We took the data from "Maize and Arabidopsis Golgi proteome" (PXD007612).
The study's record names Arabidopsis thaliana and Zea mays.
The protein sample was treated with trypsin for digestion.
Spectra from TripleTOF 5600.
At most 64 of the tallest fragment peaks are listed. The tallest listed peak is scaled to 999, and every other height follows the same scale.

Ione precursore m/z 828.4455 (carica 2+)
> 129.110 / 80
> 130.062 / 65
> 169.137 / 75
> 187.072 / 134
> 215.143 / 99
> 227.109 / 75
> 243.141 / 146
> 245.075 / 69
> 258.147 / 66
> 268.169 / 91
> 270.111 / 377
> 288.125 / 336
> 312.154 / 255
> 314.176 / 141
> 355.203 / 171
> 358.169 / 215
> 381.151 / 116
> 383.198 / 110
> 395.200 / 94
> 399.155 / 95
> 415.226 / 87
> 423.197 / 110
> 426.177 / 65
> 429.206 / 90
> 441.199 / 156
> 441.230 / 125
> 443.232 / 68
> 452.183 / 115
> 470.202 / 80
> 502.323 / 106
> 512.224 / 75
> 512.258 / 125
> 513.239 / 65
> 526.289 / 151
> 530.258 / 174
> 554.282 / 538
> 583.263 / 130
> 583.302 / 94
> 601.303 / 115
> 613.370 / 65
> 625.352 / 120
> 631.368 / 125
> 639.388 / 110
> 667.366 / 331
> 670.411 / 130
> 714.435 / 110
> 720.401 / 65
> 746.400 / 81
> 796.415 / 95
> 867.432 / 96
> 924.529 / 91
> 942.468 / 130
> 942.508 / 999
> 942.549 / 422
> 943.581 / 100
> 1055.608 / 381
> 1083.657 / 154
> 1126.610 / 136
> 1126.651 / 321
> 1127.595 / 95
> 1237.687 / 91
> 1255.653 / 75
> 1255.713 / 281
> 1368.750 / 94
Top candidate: DATLEALPVDELIEK
Chance of being right: 99%
Not ruled out: none
Monoisotopic mass: 1654.8665 Da
Precursor mass error: +6.0 ppm
Matched intensity: 55%
Bond coverage: 9 of 14
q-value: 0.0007
Observed mass: 1654.876 Da
Peak assignments:
* 187.07 = b2
* 258.15 = y2-H2O
* 270.11 = b3-H2O
* 288.13 = b3
* 312.15 = int(PVD)
* 314.18 = int(LEA)
* 383.20 = b4-H2O
* 415.23 = int(ATLE)
* 441.20 = int(PVDE)
* 502.32 = y4
* 512.22 = b5-H2O
* 530.26 = b5
* 554.28 = int(PVDEL)
* 583.26 = b6-H2O
* 601.30 = b6
* 613.37 = y5-H2O
* 631.37 = y5
* 667.37 = int(PVDELI)
* 746.40 = y6
* 924.53 = y8-H2O
* 942.51 = y8
* 1055.61 = y9
* 1126.65 = y10
* 1237.69 = y11-H2O
* 1255.65 = y11
* 1368.75 = y12